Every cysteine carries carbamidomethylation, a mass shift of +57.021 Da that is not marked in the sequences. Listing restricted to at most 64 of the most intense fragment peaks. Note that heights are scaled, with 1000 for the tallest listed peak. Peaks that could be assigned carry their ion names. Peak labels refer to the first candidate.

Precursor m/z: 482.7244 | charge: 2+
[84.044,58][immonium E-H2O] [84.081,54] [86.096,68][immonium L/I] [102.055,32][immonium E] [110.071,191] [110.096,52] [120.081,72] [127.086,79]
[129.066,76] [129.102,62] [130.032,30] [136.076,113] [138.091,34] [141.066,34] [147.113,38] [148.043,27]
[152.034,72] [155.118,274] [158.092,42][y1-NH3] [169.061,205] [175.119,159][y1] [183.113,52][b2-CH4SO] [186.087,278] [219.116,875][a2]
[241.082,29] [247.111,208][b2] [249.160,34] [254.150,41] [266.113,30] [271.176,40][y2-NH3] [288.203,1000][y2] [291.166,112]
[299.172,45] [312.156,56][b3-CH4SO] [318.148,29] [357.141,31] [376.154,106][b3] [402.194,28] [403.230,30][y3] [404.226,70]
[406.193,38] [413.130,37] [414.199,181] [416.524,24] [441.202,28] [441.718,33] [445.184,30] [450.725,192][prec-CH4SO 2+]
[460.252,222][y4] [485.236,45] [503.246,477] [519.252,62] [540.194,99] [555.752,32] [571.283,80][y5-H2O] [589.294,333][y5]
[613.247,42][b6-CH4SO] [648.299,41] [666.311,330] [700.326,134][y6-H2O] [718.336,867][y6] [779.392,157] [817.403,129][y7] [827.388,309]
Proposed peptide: M[+15.9949]VEEGDLR, near certain, 99%
PTMs: oxidation on M1
Chemical formula: C38H65N11O16S
Calculated monoisotopic mass: 963.4331 Da
Backbone bonds with an ion: 7 of 7
Source protein: Geranylgeranyl diphosphate reductase, chloroplastic (KIW84_041657, A0A9D4XD85)
Location: 365-372
Species: Pisum sativum
Order not shown by the fragments: none
Apparently also in the isolation window: GQIYPDGSK, 2+, precursor 482.74. Ions: 147.11 y1, 186.09 b2, 291.17 y3, 299.17 b3, 406.19 y4, 503.25 y5, 666.31 y6, 779.39 y7

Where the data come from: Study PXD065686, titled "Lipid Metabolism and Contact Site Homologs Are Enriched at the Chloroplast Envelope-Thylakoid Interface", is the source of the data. Sample organism: Lathyrus oleraceus. Sample details: material: chloroplast membrane fraction; extract: sucrose gradient membrane fraction, in-gel tryptic digest. Proteolysis: trypsin. The instrument in this experiment was Orbitrap Eclipse.